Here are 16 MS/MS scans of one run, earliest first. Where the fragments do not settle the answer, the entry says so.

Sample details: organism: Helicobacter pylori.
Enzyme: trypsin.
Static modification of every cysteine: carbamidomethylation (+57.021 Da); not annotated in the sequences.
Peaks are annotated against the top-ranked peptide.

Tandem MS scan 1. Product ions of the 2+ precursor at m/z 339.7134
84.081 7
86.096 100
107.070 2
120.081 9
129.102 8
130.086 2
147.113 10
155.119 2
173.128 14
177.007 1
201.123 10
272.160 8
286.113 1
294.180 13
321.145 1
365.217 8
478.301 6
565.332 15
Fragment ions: no ion series assigned
Candidate: no peptide assigned

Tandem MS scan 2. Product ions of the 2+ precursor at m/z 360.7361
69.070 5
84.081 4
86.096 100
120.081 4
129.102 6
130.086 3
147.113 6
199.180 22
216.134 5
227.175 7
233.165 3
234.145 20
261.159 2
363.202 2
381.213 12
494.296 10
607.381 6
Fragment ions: no ion series assigned
Candidate: unassigned

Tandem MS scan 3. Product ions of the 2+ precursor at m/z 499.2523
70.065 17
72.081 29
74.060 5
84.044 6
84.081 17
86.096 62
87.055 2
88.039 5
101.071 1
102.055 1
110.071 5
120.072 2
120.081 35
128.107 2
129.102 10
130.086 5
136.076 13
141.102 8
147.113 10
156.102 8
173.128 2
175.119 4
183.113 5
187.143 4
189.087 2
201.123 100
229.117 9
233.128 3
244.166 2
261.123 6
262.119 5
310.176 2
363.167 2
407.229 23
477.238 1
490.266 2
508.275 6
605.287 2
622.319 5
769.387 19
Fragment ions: [(70.065, "imm. P"), (74.060, "imm. T"), (84.081, "imm. K-NH3"), (86.096, "imm. L/I"), (87.055, "imm. N"), (88.039, "a1"), (120.081, "imm. F"), (129.102, "y1-H2O"), (130.086, "y1-NH3"), (136.076, "imm. Y"), (147.113, "y1"), (201.123, "a2"), (229.117, "b2"), (233.128, "PY-CO internal"), (261.123, "PY internal"), (262.119, "FN internal"), (310.176, "y2"), (363.167, "FNT internal"), (407.229, "y3"), (490.266, "y4-H2O"), (508.275, "y4"), (605.287, "y5-NH3"), (622.319, "y5"), (769.387, "y6")]
Candidate: DIFNTPYK, almost certain
Mods: none | Explained intensity: 82% | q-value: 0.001 | Residues the ladder does not order: D1-I2

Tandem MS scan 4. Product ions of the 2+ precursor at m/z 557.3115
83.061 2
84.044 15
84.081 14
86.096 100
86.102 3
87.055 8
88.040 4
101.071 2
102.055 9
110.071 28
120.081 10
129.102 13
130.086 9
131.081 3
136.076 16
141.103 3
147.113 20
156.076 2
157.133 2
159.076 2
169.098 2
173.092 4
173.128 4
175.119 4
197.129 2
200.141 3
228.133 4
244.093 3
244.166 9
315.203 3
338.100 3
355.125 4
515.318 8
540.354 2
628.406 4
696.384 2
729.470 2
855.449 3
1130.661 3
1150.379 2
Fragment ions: [(84.044, "imm. E-H2O"), (84.081, "imm. K-NH3"), (86.096, "imm. L/I"), (87.055, "imm. N"), (102.055, "a1"), (129.102, "y1-H2O"), (130.086, "y1-NH3"), (141.103, "AP-CO internal"), (147.113, "y1"), (169.098, "AP internal"), (244.093, "b2"), (244.166, "y2"), (315.203, "y3"), (355.125, "b3-H2O"), (515.318, "y5"), (628.406, "y6")]
Candidate: ENEILSIAPK, about even; ENELLSIAPK, about even

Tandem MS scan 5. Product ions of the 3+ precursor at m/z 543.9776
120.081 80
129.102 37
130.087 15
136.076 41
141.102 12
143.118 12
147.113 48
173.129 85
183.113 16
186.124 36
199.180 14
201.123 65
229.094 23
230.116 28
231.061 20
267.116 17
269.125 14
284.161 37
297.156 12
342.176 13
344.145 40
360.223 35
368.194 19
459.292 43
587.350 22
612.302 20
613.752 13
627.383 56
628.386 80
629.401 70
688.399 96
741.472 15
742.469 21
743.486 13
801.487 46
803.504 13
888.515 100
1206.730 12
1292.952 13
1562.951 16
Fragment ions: [(129.102, "y1-H2O"), (130.087, "y1-NH3"), (147.113, "y1"), (587.350, "y5"), (688.399, "y6"), (801.487, "y7"), (888.515, "y8")]
Candidate: KSLNELGSITTPKNK, highly likely
Mods: none | Explained intensity: 27% | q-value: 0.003 | Residues the ladder does not order: K1-G7, T11-N14

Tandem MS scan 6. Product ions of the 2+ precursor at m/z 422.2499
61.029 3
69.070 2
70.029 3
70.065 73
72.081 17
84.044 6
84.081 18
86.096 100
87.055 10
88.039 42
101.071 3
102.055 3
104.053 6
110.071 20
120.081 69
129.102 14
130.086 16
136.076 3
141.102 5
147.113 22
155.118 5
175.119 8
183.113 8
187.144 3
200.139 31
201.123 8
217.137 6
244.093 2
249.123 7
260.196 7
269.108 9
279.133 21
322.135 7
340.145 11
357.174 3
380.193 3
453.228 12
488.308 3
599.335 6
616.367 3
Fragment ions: [(84.044, "imm. Q-NH3"), (84.081, "imm. K-NH3"), (86.096, "imm. L/I"), (87.055, "a1"), (88.039, "imm. D"), (101.071, "imm. Q"), (129.102, "y1-H2O"), (130.086, "y1-NH3"), (147.113, "y1"), (200.139, "a2"), (260.196, "y2"), (357.174, "LQD internal"), (488.308, "y4"), (599.335, "y5-NH3"), (616.367, "y5")]
Candidate: NLQDLLK, about even; NLQEVLK, less likely; INQEVIK, less likely

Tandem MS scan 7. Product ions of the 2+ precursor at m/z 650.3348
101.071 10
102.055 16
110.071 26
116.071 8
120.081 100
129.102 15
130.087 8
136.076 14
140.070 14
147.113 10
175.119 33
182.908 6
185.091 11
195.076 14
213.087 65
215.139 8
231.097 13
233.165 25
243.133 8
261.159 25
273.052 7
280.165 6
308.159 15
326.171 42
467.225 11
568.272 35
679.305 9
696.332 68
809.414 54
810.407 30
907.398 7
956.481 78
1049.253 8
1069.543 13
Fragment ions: [(101.071, "imm. Q"), (102.055, "a1"), (120.081, "imm. F"), (136.076, "imm. Y"), (175.119, "y1"), (213.087, "b2-H2O"), (215.139, "TI internal"), (231.097, "b2"), (233.165, "IF-CO internal"), (261.159, "IF internal"), (326.171, "b3-H2O"), (467.225, "y3"), (568.272, "y4"), (679.305, "y5-NH3"), (696.332, "y5"), (809.414, "y6"), (956.481, "y7")]
Candidate: ETIFLQTYER, almost certain
Mods: none | Explained intensity: 75% | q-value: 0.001 | Residues the ladder does not order: E1-T2, Y8-E9

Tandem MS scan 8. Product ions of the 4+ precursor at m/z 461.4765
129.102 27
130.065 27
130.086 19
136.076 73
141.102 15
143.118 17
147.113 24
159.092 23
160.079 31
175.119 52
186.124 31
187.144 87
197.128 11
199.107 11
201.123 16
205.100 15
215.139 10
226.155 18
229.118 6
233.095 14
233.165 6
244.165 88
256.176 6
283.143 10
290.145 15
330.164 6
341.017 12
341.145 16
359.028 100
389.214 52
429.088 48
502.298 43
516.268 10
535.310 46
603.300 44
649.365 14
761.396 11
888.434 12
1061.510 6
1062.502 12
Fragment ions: [(129.102, "y1-H2O"), (130.086, "y1-NH3"), (136.076, "imm. Y"), (147.113, "y1"), (159.092, "imm. W"), (205.100, "a2"), (226.155, "y2-H2O"), (233.095, "b2"), (244.165, "y2"), (330.164, "TID internal"), (1061.510, "y8")]
Candidate: MTIDIAHHYTEWTPK, highly likely
Mods: none | Explained intensity: 29% | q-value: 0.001 | Residues the ladder does not order: M1-T2, I3-H7, H8-T13

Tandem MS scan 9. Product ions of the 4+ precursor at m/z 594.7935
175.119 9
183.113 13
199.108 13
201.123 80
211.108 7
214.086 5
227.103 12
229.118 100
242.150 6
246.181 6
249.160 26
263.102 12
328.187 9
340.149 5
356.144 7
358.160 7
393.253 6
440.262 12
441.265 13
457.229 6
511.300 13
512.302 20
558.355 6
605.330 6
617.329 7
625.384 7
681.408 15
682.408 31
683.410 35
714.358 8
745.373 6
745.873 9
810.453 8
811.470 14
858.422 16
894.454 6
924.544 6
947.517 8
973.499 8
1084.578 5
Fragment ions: no ion series assigned
Candidate: unassigned

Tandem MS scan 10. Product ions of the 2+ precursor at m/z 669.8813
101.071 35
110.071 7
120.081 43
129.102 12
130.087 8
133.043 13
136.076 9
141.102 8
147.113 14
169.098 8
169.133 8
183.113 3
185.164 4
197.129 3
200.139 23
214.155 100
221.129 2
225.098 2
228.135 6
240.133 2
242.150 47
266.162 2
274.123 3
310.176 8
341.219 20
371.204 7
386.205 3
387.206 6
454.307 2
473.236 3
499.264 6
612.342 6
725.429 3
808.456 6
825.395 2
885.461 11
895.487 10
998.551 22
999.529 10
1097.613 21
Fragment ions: no ion series assigned
Candidate: no reliable match

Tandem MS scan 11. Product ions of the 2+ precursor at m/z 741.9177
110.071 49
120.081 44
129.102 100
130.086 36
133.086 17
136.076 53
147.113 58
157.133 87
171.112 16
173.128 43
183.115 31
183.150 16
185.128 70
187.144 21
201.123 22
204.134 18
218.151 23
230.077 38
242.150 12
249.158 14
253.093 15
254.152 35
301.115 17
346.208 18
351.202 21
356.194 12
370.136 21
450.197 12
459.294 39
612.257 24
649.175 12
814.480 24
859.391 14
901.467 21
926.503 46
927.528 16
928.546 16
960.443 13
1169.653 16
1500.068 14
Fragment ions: [(129.102, "y1-H2O"), (130.086, "y1-NH3"), (147.113, "y1"), (157.133, "a2"), (185.128, "b2"), (201.123, "y2-NH3"), (218.151, "y2"), (242.150, "GAL internal"), (301.115, "ENG internal"), (346.208, "y3"), (356.194, "LNQ internal"), (459.294, "y4"), (814.480, "y7"), (1169.653, "y11")]
Candidate: ALENGALNQIIQAK, almost certain
Mods: none | Explained intensity: 45% | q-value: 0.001 | Residues the ladder does not order: A1-L2, N4-L7, N8-I10

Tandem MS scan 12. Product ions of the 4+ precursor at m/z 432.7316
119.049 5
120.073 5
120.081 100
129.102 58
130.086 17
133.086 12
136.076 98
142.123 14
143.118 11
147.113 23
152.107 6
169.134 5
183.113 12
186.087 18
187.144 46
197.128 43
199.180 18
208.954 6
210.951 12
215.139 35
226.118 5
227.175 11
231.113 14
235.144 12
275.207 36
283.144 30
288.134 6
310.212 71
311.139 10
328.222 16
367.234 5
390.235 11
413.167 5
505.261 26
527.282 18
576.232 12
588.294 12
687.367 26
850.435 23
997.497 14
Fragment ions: no ion series assigned
Candidate: unidentified

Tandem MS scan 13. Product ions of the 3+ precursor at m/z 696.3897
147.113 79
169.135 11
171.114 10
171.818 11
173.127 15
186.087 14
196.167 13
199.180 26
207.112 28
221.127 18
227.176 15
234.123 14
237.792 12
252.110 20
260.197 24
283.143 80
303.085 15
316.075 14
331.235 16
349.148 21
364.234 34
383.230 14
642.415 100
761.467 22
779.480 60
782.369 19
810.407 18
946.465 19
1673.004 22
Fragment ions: [(147.113, "y1"), (186.087, "NA internal"), (199.180, "a2"), (227.176, "b2"), (252.110, "HN internal"), (260.197, "y2"), (331.235, "y3"), (364.234, "b3"), (383.230, "PTIA internal"), (642.415, "y6"), (761.467, "y7-H2O"), (779.480, "y7")]
Candidate: ILHNAFNTFLHHPTIALK, highly likely
Mods: none | Explained intensity: 56% | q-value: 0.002 | Residues the ladder does not order: N4-H11, P13-I15

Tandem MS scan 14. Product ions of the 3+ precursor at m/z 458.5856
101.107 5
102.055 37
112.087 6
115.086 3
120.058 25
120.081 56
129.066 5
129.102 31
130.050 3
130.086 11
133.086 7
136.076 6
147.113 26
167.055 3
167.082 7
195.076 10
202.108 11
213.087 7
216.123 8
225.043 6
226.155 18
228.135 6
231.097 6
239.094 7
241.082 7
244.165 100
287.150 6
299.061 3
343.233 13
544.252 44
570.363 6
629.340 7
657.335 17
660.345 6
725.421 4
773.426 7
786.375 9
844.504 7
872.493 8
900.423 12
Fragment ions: [(101.107, "imm. K"), (102.055, "a1"), (112.087, "imm. R-NH3"), (120.081, "imm. F"), (129.102, "y1-H2O"), (130.086, "y1-NH3"), (147.113, "y1"), (226.155, "y2-H2O"), (228.135, "NL internal"), (231.097, "a2"), (241.082, "b2-H2O"), (244.165, "y2"), (343.233, "y3"), (544.252, "b4-H2O"), (570.363, "y5"), (657.335, "b5-H2O"), (786.375, "b6-H2O"), (900.423, "b7-H2O")]
Candidate: EEFRLENLVPK, highly likely
Mods: none | Explained intensity: 73% | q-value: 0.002 | Residues the ladder does not order: E1-E6, N7-L8

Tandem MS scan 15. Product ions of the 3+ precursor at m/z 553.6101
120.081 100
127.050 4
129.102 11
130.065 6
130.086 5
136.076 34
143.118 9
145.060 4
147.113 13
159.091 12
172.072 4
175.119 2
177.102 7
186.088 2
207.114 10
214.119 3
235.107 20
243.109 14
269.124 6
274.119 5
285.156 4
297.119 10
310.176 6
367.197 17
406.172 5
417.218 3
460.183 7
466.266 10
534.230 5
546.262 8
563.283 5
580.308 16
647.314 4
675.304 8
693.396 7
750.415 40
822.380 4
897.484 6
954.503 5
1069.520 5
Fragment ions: no ion series assigned
Candidate: no peptide assigned
Part of the spectrum fits: DFDRIWFEENQR/3 at m/z 552.26, with y1 175.119, y3 417.218, b4 534.230, y4 546.262, b5 647.314, y5 675.304, y6 822.380

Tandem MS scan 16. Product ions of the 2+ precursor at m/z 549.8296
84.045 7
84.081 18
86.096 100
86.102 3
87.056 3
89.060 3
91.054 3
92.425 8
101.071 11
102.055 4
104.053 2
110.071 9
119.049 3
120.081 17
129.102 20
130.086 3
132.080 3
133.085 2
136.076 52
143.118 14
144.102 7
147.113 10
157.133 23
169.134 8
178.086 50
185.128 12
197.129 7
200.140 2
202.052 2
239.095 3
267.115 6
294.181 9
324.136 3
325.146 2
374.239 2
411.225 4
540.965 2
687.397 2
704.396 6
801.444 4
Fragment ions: [(84.045, "imm. E-H2O"), (84.081, "imm. K-NH3"), (86.096, "imm. L/I"), (87.056, "imm. N"), (102.055, "imm. E"), (129.102, "y1-H2O"), (130.086, "y1-NH3"), (147.113, "y1"), (157.133, "a2"), (185.128, "b2"), (374.239, "y3"), (687.397, "y6"), (801.444, "y7")]
Candidate: AILNALENLK, more likely than not